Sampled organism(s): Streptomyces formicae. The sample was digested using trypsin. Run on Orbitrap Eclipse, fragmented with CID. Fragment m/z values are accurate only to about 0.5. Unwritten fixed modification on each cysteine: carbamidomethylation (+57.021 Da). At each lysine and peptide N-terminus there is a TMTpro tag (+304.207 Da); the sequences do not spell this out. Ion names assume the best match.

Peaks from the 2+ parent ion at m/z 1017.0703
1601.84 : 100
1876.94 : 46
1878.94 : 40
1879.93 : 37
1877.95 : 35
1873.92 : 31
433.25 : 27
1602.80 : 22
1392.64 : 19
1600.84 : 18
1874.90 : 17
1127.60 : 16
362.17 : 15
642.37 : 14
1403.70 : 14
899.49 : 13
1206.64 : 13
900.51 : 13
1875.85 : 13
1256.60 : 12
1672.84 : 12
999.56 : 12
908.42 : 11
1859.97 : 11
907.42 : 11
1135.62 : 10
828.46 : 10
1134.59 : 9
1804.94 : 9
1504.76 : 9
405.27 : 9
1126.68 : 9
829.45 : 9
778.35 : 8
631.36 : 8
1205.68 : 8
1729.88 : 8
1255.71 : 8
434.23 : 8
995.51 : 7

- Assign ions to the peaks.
  433.25,b(2)
1600.84,y(15)
362.17,b(1)
642.37,y(6)
899.49,y(9)
907.42,b(6)
828.46,y(8)
1134.59,b(8)
1504.76,b(12)
405.27,a(2)
1126.68,y(11)
778.35,b(5)
631.36,b(4)
1205.68,b(9)
1255.71,y(12)
434.23,b(2) 13C

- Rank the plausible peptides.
  * GAPTFEQVAGEIGALLR, probability 0.99

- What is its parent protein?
  DNA polymerase III epsilon subunit (KY5_2824, A0A291Q889), residues 81 to 97.

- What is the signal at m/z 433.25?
  Identity of m/z 433.25: b(2) - the first 2 residues (GA), charge 1+.

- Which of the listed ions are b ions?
  b1, b2, b4, b5, b6, b8, b9 and b12.